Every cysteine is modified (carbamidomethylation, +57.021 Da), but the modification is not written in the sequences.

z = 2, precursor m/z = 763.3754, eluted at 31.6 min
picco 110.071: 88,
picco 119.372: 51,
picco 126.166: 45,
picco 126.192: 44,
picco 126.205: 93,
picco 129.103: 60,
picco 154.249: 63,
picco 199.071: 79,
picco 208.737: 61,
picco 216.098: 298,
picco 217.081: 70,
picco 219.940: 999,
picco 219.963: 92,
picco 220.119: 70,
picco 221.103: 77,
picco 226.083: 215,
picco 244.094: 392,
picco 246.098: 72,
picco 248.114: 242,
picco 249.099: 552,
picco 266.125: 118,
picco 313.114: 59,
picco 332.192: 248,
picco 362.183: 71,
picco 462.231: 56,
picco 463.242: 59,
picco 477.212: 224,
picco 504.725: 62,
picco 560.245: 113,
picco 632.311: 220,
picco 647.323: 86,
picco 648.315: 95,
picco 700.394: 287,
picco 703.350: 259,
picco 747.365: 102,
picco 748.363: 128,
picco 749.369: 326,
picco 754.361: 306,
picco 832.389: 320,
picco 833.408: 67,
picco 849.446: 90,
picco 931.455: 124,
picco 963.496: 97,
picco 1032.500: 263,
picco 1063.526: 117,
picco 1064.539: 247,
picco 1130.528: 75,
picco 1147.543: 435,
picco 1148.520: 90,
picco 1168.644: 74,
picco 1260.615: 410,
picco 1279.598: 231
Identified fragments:
| m/z | ion |
|---|---|
| 632.31 | y7+ |
| 703.35 | y8+ +A |
| 832.39 | y9+ +E |
| 931.46 | y10+ +V |
| 1032.50 | y11+ +T |
| 1147.54 | y12+ +D |
| 1260.62 | y13+ +I |
| 266.13 | b2+ +QH |
| 248.11 | b2-H2O+ |
| 249.10 | b2-NH3+ |
| 362.18 | b3-NH3+ |
| 477.21 | b4-NH3+ |
| 754.36 | parent-H2O++ |
| 199.07 | int(DT-H2O) |
| 216.10 | int(NT) |
| 217.08 | int(DT) |
| 110.07 | imm(H) |
First choice: QHIDTVEAGGNTAGR (confidence 99%)
PTMs: none
Theoretical neutral mass: 1524.7281 Da
Mass error: +5.3 ppm
Explained intensity: 45%
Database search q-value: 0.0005
Order taken from the database: Q1-H2, G9-R15

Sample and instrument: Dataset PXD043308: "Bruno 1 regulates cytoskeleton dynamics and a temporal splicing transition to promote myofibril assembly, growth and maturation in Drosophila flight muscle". The sample analysed here came from Drosophila melanogaster. Sample details: material: flight muscle. Proteins were digested with trypsin. The peptide ions were fragmented by HCD; the mass spectrometer was Q Exactive HF.